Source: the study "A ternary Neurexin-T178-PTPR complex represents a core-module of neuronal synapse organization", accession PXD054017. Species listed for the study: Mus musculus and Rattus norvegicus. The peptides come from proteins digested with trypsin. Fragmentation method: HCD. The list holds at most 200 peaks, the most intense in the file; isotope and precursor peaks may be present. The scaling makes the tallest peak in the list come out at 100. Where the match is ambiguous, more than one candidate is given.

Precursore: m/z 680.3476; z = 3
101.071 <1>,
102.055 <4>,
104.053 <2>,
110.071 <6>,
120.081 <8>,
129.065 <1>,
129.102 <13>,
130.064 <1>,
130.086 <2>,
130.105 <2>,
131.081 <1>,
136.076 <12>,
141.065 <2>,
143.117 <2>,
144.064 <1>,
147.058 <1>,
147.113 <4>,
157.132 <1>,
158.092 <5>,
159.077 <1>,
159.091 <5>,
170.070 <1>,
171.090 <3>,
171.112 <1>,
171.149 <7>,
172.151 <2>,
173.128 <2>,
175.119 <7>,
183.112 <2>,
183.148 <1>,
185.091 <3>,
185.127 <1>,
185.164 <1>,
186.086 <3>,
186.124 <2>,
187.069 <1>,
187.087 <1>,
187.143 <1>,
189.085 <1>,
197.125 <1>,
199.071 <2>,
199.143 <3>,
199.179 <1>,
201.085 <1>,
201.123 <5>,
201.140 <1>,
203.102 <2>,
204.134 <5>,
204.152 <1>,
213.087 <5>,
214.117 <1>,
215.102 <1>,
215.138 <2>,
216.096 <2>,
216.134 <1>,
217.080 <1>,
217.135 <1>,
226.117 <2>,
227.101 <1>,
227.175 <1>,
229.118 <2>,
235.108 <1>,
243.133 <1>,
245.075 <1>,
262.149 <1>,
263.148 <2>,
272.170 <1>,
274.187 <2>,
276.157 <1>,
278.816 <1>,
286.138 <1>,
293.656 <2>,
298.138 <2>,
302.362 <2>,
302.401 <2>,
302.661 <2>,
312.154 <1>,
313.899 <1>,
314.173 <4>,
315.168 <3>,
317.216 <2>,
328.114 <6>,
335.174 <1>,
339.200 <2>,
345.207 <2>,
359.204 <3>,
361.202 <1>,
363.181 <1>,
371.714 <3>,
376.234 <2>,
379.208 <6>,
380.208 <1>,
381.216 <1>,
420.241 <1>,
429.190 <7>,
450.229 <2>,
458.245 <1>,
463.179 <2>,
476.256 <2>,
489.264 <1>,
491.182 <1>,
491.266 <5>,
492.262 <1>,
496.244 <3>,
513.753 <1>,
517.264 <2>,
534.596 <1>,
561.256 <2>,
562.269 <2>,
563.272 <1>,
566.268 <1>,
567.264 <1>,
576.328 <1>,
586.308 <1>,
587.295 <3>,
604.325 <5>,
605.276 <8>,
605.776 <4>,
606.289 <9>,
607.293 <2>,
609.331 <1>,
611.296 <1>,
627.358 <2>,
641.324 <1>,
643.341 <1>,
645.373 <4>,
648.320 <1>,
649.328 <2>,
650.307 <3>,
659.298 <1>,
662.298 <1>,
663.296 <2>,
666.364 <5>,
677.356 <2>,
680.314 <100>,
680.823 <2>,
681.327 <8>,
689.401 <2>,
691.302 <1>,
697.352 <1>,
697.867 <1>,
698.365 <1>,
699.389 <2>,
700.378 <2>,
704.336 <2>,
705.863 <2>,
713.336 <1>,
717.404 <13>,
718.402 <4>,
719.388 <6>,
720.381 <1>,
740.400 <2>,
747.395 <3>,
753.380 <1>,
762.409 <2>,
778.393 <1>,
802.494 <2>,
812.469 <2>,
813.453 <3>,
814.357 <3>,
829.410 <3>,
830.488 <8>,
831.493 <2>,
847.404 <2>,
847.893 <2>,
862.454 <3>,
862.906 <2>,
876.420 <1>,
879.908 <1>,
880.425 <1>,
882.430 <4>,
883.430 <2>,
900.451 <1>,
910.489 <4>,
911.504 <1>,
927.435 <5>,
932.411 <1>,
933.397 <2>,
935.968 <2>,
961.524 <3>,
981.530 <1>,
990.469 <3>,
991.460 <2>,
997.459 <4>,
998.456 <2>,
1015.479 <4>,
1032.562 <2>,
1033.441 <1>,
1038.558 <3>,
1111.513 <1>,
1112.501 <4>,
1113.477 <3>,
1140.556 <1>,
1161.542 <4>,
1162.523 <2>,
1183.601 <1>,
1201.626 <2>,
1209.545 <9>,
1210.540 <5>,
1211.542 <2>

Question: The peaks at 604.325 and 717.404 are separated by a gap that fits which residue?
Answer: With a residue mass of 113.084, leucine or isoleucine (L/I) matches the gap of 113.079.

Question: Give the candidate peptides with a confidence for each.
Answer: QLHPQLLPDDYLDC[+71.0371]LGK
Reliability: high, 90%

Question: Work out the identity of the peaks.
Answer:
101.07	a1
110.07	imm H
129.10	y1-H2O
130.09	y1-NH3
130.11	y1-H2O iso1
136.08	imm Y
147.11	y1
186.12	y2-H2O
204.13	y2
293.66	b5-H2O++
302.66	b5++
317.22	y3
328.11	internal PDD
339.20	internal PQL
359.20	b6++
361.20	b3-H2O
363.18	internal HPQ
379.21	b3
380.21	b3 iso1
458.25	b4-H2O
476.26	b4
491.18	internal PDDY
491.27	y4
492.26	y4 iso1
576.33	a5
586.31	b5-H2O
587.30	b5-NH3
604.33	b5
605.28	y10++
605.78	y10++ iso1
606.29	y5
607.29	y5 iso1
689.40	a6
699.39	b6-H2O
700.38	b6-NH3
717.40	b6
718.40	b6 iso1
719.39	y6
720.38	y6 iso1
802.49	a7
812.47	b7-H2O
813.45	b7-NH3
830.49	b7
831.49	b7 iso1
882.43	y7
883.43	y7 iso1
997.46	y8
998.46	y8 iso1
1112.50	y9
1140.56	b10-NH3
1209.55	y10
1210.54	y10 iso1
1211.54	y10 iso2

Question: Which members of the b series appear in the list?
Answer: b3, b4, b5, b6 and b7.

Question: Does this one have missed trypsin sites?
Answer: Count: 0.

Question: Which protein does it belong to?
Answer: Glypican-1 (Gpc1, Q9QZF2, Mus musculus), residues 177 to 193.

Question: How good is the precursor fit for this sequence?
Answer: Theoretical m/z = 680.3471, thus error = +0.8 ppm.